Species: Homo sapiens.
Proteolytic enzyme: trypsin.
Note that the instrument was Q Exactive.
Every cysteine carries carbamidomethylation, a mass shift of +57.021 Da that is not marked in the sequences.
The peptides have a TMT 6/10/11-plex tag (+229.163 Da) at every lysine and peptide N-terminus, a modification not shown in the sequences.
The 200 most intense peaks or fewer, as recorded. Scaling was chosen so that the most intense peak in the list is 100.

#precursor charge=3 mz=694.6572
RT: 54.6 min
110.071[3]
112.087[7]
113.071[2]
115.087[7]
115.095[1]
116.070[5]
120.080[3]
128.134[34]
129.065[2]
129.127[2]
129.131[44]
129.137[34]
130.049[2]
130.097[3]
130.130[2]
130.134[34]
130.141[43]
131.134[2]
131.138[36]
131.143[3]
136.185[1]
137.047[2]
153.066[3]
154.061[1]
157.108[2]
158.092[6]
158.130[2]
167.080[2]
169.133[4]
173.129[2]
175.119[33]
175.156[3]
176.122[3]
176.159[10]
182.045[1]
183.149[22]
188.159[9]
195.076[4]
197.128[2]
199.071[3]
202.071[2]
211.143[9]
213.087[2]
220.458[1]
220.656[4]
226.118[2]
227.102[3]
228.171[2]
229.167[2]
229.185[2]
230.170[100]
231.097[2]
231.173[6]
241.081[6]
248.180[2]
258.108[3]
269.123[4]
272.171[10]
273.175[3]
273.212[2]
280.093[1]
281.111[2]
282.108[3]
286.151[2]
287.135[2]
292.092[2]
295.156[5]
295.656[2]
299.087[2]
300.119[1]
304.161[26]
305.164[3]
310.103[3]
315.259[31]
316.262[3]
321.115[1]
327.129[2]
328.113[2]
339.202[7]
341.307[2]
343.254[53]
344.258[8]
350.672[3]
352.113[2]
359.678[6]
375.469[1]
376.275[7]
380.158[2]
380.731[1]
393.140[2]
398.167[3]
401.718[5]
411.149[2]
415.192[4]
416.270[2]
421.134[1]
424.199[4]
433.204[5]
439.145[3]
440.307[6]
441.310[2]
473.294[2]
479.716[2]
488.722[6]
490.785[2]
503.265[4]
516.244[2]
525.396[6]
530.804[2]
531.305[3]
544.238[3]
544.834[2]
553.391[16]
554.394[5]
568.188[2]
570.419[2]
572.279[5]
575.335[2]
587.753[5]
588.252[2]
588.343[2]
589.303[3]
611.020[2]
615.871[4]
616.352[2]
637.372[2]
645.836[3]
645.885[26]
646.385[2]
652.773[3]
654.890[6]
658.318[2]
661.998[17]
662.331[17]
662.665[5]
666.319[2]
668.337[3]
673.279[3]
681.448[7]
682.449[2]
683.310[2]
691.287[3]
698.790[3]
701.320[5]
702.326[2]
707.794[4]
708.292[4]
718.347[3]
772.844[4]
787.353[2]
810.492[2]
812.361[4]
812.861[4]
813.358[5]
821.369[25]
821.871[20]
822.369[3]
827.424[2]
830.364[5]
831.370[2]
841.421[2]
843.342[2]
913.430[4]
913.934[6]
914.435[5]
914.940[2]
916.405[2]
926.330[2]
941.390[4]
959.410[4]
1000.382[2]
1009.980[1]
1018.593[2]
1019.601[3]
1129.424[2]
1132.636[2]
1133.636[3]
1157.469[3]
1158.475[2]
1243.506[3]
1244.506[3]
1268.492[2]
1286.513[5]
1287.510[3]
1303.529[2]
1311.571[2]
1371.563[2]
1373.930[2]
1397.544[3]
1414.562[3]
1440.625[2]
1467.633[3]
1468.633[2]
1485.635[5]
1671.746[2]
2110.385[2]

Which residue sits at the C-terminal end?
R, that is, arginine.

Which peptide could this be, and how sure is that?
LPLQES(ph)EEEEREER, probability 99%

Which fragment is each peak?
230.170 [tag ion]; 343.254 [b(1)]; 129.131 [reporter]; 130.141 [reporter]; 131.138 [reporter]; 130.134 [reporter]; 129.137 [reporter]; 128.134 [reporter]; 175.119 [y(1)]; 315.259 [a(1)]; 304.161 [y(2)]; 821.369 [y(13)-H3PO4++]; 183.149 [int. PL-CO]; 821.871 [y(13)-H3PO4++ iso1]; 662.331 [precursor-H3PO4+++ iso1]; 661.998 [precursor-H3PO4+++]; 553.391 [b(3)]; 211.143 [int. PL]; 344.258 [b(1) iso1]; 112.087 [imm R-NH3]; 681.448 [b(4)]; 339.202 [int. PLQ]; 359.678 [y(5)++]; 231.173 [tag ion iso1]; 525.396 [a(3)]; 158.092 [y(1)-NH3]; 488.722 [y(7)++]; 440.307 [b(2)]; 587.753 [y(9)-H3PO4++]; 433.204 [y(3)]; 701.320 [y(5)-NH3]; 572.279 [y(4)-NH3]; 295.156 [y(4)++]; 830.364 [y(6)-NH3]; 662.665 [precursor-H3PO4+++ iso2]; 554.394 [b(3) iso1]; 959.410 [y(7)-NH3]; 772.844 [y(12)-H3PO4++]; 415.192 [y(3)-H2O]; 424.199 [y(6)++]; 589.303 [y(4)]; 822.369 [y(13)-H3PO4++ iso2]; 305.164 [y(2) iso1]; 131.143 [reporter]; 350.672 [y(5)-H2O++]; 718.347 [y(5)]; 316.262 [a(1) iso1]; 544.238 [y(8)-H2O++]; 258.108 [int. QE]; 176.122 [y(1) iso1]; 131.134 [reporter]; 1303.529 [y(10)-H3PO4]; 588.252 [y(9)-H3PO4++ iso1]; 479.716 [y(7)-H2O++]; 810.492 [b(5)]; 287.135 [y(2)-NH3]; 129.127 [reporter]; 286.151 [y(2)-H2O]; 682.449 [b(4) iso1]; 702.326 [y(5)-NH3 iso1]; 295.656 [y(4)++ iso1]; 831.370 [y(6)-NH3 iso1]; 157.108 [y(1)-H2O]; 441.310 [b(2) iso1]; 130.130 [reporter]

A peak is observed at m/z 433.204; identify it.
The peak at m/z 433.204 is assigned to y(3), which represents the last 3 residues (EER), charge 1+.

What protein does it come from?
Nuclear autoantigen Sp-100 (SP100, P23497), residues 152 to 165.

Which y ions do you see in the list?
y1, y2, y3, y4, y5, y6 and y7.

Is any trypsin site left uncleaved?
Missed sites: 1, after R11.